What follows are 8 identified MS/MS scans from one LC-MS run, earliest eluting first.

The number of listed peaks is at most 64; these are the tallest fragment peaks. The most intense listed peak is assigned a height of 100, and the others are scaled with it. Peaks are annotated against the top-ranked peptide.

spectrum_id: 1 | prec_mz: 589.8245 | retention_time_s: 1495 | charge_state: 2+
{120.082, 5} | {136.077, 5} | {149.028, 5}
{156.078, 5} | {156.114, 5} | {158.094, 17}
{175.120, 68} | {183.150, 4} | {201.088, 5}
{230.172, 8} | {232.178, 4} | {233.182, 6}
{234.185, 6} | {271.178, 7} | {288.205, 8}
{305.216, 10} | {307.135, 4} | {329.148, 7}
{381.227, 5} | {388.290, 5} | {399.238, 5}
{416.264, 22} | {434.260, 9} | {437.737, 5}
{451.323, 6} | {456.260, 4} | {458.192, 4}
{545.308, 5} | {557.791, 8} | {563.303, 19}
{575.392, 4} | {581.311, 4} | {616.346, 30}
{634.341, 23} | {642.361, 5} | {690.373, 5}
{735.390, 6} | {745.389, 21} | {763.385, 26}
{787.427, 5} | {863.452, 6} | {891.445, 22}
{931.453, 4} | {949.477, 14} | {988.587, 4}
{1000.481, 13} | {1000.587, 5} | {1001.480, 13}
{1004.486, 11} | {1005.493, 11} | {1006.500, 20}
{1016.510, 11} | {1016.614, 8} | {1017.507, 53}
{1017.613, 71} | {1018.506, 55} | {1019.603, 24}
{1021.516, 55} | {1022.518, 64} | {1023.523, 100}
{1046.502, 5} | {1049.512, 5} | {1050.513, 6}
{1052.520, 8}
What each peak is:
m/z 175.120: y1+
m/z 288.205: y2+
m/z 416.264: y3+
m/z 545.308: y4+
m/z 616.346: y5+
m/z 745.389: y6+
m/z 434.260: b1+
m/z 563.303: b2+
m/z 634.341: b3+
m/z 763.385: b4+
m/z 891.445: b5+
m/z 158.094: y1-NH3+
m/z 271.178: y2-NH3+
m/z 399.238: y3-NH3+
m/z 735.390: a4+
m/z 863.452: a5+
m/z 581.311: parent-NH3++
m/z 329.148: internal AEQ
m/z 458.192: internal EAEQ
m/z 305.216: tag ion
Likeliest peptide: [+304.2071]-EEAEQIR, probability 99%
Mods: a TMTpro tag on the N-terminus

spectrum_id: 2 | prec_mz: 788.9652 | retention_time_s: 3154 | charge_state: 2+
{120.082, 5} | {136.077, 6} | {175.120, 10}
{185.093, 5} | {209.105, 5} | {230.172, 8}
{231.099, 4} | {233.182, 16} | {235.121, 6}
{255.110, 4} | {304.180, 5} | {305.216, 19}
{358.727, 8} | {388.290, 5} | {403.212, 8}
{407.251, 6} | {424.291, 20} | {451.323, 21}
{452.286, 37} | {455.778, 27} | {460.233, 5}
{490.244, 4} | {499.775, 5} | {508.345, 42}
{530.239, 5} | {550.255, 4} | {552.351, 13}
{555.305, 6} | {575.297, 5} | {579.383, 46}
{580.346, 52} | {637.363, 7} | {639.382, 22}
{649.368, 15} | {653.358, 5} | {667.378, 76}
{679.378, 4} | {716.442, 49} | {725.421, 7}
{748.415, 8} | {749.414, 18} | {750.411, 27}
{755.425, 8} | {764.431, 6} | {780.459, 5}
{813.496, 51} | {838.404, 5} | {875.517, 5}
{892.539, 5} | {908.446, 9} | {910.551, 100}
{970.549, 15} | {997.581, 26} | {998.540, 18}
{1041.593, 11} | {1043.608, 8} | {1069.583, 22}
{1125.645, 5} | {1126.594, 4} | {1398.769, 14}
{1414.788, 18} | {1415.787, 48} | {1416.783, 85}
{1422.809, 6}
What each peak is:
m/z 451.323: y1+
m/z 508.345: y2+
m/z 579.383: y3+
m/z 716.442: y4+
m/z 358.727: y4++
m/z 813.496: y5+
m/z 407.251: y5++
m/z 910.551: y6+
m/z 455.778: y6++
m/z 997.581: y7+
m/z 1125.645: y8+
m/z 452.286: b1+
m/z 580.346: b2+
m/z 667.378: b3+
m/z 764.431: b4+
m/z 998.540: b6+
m/z 499.775: b6++
m/z 1069.583: b7+
m/z 649.368: b3-H2O+
m/z 424.291: a1+
m/z 552.351: a2+
m/z 639.382: a3+
m/z 970.549: a6+
m/z 1041.593: a7+
m/z 185.093: internal SP
m/z 209.105: internal HA
m/z 235.121: internal PH
m/z 403.212: internal PPHA
m/z 460.233: internal PPHAG
m/z 120.082: Imm-F
m/z 305.216: tag ion
Likeliest peptide: [+304.2071]-FQSPPHAGK[+304.2071], probability 99%
Mods: a TMTpro tag on the N-terminus and a TMTpro tag on K9

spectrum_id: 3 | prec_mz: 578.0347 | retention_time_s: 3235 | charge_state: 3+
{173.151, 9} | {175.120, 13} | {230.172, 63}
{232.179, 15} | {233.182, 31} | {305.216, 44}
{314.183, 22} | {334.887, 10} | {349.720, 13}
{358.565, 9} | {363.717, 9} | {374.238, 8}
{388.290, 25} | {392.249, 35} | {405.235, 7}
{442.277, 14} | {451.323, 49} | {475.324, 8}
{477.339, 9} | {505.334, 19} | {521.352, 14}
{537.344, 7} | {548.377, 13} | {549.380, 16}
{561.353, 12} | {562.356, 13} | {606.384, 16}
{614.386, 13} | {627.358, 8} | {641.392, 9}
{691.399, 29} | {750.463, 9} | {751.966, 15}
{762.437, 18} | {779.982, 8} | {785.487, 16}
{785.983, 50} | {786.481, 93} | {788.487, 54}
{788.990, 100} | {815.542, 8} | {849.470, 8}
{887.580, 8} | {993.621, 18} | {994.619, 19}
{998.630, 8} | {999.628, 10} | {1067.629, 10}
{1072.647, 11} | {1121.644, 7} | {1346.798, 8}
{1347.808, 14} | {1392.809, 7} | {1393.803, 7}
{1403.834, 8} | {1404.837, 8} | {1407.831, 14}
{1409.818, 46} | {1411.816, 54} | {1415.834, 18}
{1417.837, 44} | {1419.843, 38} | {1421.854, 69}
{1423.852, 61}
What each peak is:
m/z 451.323: y1+
m/z 521.352: y4++
m/z 614.386: y6++
m/z 392.249: b1+
m/z 505.334: b2+
m/z 562.356: b3+
m/z 691.399: b4+
m/z 762.437: b5+
m/z 849.470: b6+
m/z 641.392: b7++
m/z 477.339: a2+
m/z 305.216: tag ion
Likeliest peptide: [+304.2071]-SIGEASK[+304.2071]K[+304.2071], probability 99%
Mods: a TMTpro tag on the N-terminus, a TMTpro tag on K7 and a TMTpro tag on K8

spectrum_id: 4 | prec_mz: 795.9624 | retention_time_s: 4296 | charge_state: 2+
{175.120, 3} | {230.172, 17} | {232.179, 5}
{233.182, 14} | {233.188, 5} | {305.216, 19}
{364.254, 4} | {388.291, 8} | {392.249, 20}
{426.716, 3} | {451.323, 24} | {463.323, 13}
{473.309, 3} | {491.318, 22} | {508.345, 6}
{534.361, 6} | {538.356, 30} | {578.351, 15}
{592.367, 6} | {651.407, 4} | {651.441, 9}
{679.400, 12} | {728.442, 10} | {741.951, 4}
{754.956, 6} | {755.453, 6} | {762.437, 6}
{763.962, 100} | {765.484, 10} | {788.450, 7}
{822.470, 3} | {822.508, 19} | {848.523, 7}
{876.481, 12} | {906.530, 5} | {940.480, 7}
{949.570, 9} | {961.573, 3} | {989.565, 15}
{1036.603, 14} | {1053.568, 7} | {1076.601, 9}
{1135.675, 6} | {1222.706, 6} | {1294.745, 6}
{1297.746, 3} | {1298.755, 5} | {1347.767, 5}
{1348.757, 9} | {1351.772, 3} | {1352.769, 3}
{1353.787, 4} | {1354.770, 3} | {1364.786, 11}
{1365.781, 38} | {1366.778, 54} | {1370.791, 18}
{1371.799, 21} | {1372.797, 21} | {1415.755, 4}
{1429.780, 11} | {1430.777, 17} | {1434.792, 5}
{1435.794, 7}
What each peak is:
m/z 451.323: y1+
m/z 538.356: y2+
m/z 651.441: y3+
m/z 765.484: y4+
m/z 392.249: b1+
m/z 491.318: b2+
m/z 578.351: b3+
m/z 679.400: b4+
m/z 940.480: b6+
m/z 1053.568: b7+
m/z 848.523: y5-CH4SO+
m/z 949.570: y6-CH4SO+
m/z 1036.603: y7-CH4SO+
m/z 1135.675: y8-CH4SO+
m/z 473.309: b2-H2O+
m/z 762.437: b5-CH4SO+
m/z 876.481: b6-CH4SO+
m/z 989.565: b7-CH4SO+
m/z 1076.601: b8-CH4SO+
m/z 364.254: a1+
m/z 463.323: a2+
m/z 651.407: a4+
m/z 763.962: parent-CH4SO++
m/z 305.216: tag ion
Likeliest peptide: [+304.2071]-SVSTM[+15.9949]NLSK[+304.2071], probability 99%
Mods: a TMTpro tag on the N-terminus, oxidation on M5 and a TMTpro tag on K9

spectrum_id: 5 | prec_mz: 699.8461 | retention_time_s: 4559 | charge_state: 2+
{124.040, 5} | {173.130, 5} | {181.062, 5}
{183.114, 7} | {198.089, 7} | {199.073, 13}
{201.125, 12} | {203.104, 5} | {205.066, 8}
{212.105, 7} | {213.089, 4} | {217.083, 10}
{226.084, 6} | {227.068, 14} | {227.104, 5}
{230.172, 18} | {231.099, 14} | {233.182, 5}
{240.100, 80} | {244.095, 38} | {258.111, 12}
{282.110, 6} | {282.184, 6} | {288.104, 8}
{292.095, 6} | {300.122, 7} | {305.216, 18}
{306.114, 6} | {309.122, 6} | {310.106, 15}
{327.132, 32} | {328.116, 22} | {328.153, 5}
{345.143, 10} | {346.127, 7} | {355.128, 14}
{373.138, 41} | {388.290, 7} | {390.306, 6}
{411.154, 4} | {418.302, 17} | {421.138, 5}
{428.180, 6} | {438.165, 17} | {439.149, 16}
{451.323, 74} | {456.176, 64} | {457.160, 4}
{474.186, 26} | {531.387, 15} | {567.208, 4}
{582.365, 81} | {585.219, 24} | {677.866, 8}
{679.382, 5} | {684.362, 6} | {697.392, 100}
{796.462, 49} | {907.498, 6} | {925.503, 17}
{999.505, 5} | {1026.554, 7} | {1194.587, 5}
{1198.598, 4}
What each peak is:
m/z 451.323: y1+
m/z 582.365: y2+
m/z 697.392: y3+
m/z 796.462: y4+
m/z 925.503: y5+
m/z 1026.554: y6+
m/z 258.111: b2+
m/z 373.138: b3+
m/z 474.186: b4+
m/z 679.382: y3-H2O+
m/z 907.498: y5-H2O+
m/z 240.100: b2-H2O+
m/z 355.128: b3-H2O+
m/z 456.176: b4-H2O+
m/z 457.160: b4-NH3+
m/z 585.219: b5-H2O+
m/z 345.143: a3+
m/z 199.073: internal DT-H2O
m/z 203.104: internal TE-CO
m/z 213.089: internal TE-H2O
m/z 217.083: internal DT
m/z 231.099: internal TE
m/z 244.095: internal QD
m/z 328.116: internal DTE-H2O
m/z 346.127: internal DTE
m/z 305.216: tag ion
Likeliest peptide: [+42.0106]-SQDTEVDMK[+304.2071], probability 99%
Mods: acetylation on the N-terminus and a TMTpro tag on K9

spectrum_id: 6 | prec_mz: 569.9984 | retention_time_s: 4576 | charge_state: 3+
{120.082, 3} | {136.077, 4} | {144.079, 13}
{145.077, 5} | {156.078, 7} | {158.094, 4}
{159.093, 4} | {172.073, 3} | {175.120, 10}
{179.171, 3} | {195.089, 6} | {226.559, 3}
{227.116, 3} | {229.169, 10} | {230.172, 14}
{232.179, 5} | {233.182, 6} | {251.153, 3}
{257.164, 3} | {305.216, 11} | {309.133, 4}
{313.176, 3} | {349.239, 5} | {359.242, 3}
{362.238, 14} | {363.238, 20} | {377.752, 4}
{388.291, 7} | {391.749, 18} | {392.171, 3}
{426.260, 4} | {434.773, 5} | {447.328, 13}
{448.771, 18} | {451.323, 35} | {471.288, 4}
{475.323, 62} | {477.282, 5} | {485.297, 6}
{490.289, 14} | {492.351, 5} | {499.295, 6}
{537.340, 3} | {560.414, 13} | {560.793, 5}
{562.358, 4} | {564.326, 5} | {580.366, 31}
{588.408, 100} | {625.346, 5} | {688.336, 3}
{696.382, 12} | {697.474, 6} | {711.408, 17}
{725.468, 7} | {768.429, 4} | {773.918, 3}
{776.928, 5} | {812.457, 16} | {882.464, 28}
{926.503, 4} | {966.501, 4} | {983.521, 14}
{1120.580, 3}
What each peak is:
m/z 451.323: y1+
m/z 580.366: y2+
m/z 711.408: y3+
m/z 812.457: y4+
m/z 926.503: y5+
m/z 983.521: y6+
m/z 1120.580: y7+
m/z 560.793: y7++
m/z 362.238: b1+
m/z 475.323: b2+
m/z 588.408: b3+
m/z 725.468: b4+
m/z 363.238: b4++
m/z 391.749: b5++
m/z 448.771: b6++
m/z 499.295: b7++
m/z 562.358: y2-H2O+
m/z 966.501: y6-NH3+
m/z 490.289: b7-H2O++
m/z 447.328: a2+
m/z 560.414: a3+
m/z 697.474: a4+
m/z 564.326: parent-NH3+++
m/z 144.079: internal GN-CO
m/z 172.073: internal GN
m/z 195.089: internal HG
m/z 251.153: internal LH
m/z 309.133: internal HGN
m/z 305.216: tag ion
Likeliest peptide: [+304.2071]-GLLHGNTMEK[+304.2071], probability 99%
Mods: a TMTpro tag on the N-terminus and a TMTpro tag on K10

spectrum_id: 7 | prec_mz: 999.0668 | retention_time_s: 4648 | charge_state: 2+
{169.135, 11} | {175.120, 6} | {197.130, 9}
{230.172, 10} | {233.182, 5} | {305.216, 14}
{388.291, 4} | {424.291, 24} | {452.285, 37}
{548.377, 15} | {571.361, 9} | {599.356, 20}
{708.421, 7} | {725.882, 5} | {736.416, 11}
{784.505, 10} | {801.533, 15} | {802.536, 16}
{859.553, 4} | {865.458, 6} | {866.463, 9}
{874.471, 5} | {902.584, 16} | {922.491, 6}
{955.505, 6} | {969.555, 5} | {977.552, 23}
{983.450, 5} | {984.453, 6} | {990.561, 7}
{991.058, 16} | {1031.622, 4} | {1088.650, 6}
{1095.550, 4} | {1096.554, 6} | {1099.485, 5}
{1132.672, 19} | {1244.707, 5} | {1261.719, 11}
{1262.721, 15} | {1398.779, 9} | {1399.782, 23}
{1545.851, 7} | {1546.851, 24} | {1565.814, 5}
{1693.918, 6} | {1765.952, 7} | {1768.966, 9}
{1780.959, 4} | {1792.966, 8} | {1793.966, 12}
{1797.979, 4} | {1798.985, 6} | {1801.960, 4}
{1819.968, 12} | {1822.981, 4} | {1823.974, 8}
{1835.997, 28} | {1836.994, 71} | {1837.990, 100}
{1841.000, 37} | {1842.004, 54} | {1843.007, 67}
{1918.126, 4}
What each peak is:
m/z 548.377: y2+
m/z 801.533: y4+
m/z 902.584: y5+
m/z 1031.622: y6+
m/z 1132.672: y7+
m/z 1261.719: y8+
m/z 1398.779: y9+
m/z 1545.851: y10+
m/z 452.285: b1+
m/z 599.356: b2+
m/z 736.416: b3+
m/z 865.458: b4+
m/z 1095.550: b6+
m/z 784.505: y4-NH3+
m/z 424.291: a1+
m/z 571.361: a2+
m/z 708.421: a3+
m/z 990.561: parent-NH3++
m/z 305.216: tag ion
m/z 802.536: y4+ isotope
m/z 991.058: parent-NH3++ isotope
m/z 1096.554: b6+ isotope
m/z 1262.721: y8+ isotope
Likeliest peptide: [+304.2071]-FFHETETPRPK[+304.2071], probability 99%
Mods: a TMTpro tag on the N-terminus and a TMTpro tag on K11

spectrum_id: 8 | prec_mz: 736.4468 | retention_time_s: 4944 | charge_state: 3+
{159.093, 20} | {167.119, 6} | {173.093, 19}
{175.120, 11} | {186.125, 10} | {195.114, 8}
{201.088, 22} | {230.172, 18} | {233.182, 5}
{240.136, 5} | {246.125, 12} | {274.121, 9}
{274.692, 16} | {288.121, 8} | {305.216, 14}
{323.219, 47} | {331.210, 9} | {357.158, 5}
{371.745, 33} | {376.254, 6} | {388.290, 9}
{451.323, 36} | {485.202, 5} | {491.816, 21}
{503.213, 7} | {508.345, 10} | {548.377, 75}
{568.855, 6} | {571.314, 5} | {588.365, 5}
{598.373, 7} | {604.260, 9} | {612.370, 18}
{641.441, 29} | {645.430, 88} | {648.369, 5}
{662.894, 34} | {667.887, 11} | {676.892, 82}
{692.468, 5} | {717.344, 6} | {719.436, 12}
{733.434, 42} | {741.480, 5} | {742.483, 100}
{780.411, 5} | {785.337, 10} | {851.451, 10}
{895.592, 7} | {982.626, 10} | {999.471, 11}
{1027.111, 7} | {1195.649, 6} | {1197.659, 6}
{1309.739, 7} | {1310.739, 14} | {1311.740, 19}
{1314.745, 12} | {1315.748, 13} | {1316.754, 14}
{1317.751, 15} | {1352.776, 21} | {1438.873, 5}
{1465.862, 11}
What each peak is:
m/z 451.323: y1+
m/z 548.377: y2+
m/z 274.692: y2++
m/z 645.430: y3+
m/z 323.219: y3++
m/z 742.483: y4+
m/z 371.745: y4++
m/z 895.592: b3+
m/z 982.626: b4+
m/z 491.816: b4++
m/z 568.855: b6++
m/z 612.370: b7++
m/z 1352.776: b8+
m/z 676.892: b8++
m/z 1465.862: b9+
m/z 733.434: b9++
m/z 648.369: y10-NH3++
m/z 667.887: b8-H2O++
m/z 167.119: internal PP-CO
m/z 195.114: internal PP
m/z 305.216: tag ion
Likeliest peptide: [+304.2071]-K[+304.2071]GTSPGSELPPPK[+304.2071], probability 90%
Mods: a TMTpro tag on the N-terminus, a TMTpro tag on K1 and a TMTpro tag on K13

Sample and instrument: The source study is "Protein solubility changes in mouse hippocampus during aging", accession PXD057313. Sample source (organism): Mus musculus. Experimental condition: run type: fraction series; material: hippocampus; fraction: 8. Proteins were cut into peptides with trypsin. Instrument used: Orbitrap Exploris 480. Fragmentation used: HCD.